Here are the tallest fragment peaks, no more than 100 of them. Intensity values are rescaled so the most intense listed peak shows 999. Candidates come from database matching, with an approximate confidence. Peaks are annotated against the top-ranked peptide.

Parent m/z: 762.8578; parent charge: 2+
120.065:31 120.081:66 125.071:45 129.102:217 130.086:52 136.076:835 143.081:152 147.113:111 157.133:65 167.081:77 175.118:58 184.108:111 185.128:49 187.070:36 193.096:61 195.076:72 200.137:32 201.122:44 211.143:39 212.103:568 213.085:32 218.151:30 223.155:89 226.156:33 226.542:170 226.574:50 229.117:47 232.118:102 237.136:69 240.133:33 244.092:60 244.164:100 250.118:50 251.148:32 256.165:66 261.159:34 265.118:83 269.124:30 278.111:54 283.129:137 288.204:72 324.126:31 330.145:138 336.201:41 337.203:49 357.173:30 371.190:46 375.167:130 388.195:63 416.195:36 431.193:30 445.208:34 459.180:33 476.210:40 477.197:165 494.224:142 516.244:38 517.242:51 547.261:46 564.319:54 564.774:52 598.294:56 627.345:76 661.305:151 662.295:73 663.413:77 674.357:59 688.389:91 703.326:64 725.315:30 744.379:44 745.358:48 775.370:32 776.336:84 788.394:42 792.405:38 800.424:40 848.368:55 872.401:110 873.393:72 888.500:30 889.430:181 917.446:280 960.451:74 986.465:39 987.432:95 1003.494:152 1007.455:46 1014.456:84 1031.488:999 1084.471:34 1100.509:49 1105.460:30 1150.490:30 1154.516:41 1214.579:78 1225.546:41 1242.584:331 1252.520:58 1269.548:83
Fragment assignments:
ion	m/z
y1	120.065
Imm-F	120.081
b2-H2O	125.071
Imm-Y	136.076
b2	143.081
internal AI-CO	157.133
internal NP-CO	184.108
internal AI	185.128
internal ID-CO	201.122
internal NP	212.103
internal ID	229.117
internal NE	244.092
internal NY-CO	250.118
b3	256.165
y2-H2O	265.118
internal NY	278.111
y2	283.129
b4	371.190
internal PNY	375.167
y4-H2O	476.210
y4-NH3	477.197
y4	494.224
b9++	516.244
internal FRNE	547.261
b10++	564.774
b6	674.357
b12++	703.326
b8	917.446
a9	1003.494
y8	1007.455
b9-NH3	1014.456
b9	1031.488
y9	1154.516
b11-NH3	1225.546
b11	1242.584
y10-NH3	1252.520
y10	1269.548
Sequence: AAIDFRNENPNYT (secure)
Mods: none; Molecular formula: C66H97N19O23; Theoretical neutral mass: 1523.7005 Da; Precursor error: +0.4 ppm; Bond coverage: 10 of 12; Protein: DUF1015 domain-containing protein (Ferpe_0324, H9UAC2); Residues: 219-231; Stretches of unproven order: N7-E8

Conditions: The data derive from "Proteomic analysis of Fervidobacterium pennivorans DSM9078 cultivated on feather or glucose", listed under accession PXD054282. In terms of species, the sample is from Fervidobacterium pennivorans DSM 9078. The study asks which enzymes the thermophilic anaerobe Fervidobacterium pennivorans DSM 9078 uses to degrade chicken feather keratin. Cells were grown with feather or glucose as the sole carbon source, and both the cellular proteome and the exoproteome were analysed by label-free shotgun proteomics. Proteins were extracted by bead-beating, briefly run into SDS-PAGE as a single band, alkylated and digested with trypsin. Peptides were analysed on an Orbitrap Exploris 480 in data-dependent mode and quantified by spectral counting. Digestion was done with trypsin. Instrument for these spectra: Orbitrap Exploris 480.